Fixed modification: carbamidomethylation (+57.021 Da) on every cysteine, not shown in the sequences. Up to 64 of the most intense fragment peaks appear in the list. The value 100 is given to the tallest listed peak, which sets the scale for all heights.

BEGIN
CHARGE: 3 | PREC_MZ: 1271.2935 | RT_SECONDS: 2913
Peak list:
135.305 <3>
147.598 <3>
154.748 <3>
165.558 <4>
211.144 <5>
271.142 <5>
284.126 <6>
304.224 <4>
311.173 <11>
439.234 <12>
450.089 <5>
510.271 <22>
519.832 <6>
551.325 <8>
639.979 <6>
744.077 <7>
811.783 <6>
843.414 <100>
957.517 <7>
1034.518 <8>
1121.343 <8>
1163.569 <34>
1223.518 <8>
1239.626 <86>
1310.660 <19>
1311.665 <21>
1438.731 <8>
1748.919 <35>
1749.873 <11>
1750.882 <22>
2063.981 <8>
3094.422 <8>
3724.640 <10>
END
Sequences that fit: {"LPAPATPAEGEEPSTSGTQQLPAAAQAPDALPAGWEQR isolated at M+1": "weak, 60%", "other": "weak, 40%"}
Assignments:
843.414	y7
1239.626	y11
1310.660	y12
1438.731	y13
1748.919	y17
211.144	b2
551.325	b6
1034.518	b11
1163.569	b12
271.142	internal AAQ
284.126	internal APD
311.173	internal PAAA
439.234	internal PAAAQ
510.271	internal PAAAQA
1311.665	y12 iso1

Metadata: Origin (species): Homo sapiens. Frag. method: HCD.